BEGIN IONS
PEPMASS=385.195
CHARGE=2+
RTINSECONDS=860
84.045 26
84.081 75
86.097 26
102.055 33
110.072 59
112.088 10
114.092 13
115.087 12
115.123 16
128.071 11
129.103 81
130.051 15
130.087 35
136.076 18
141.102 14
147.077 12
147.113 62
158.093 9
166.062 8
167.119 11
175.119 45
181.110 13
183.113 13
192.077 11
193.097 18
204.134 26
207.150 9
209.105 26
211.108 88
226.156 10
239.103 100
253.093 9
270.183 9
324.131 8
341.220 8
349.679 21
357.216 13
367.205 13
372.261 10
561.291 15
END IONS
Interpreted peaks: {"y1 +K": 147.113, "y2 +G": 204.134, "y5 +DLE": 561.291, "y6^2+ +H": 349.679, "b2 +AH": 209.105, "b3 +D": 324.131, "y1-H2O": 129.103, "y1-NH3": 130.087, "a2": 181.110, "imm(E-H2O)": 84.045, "imm(K-NH3)": 84.081, "imm(L/I)": 86.097, "imm(E)": 102.055, "imm(H)": 110.072}
Top hit: AHDLEGK, almost certain
PTMs: none; Intensity explained: 50%; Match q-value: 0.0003; Neutral mass: 768.375 Da

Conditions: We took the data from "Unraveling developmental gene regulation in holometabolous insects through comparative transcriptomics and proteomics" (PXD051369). The sample was taken from Bombyx mori. Recorded for this sample: material: whole animal; time: pupa, day 3 post-pupation; stage: pupa. Digest: trypsin. The peptide ions were fragmented by HCD; the mass spectrometer was Orbitrap Exploris 480.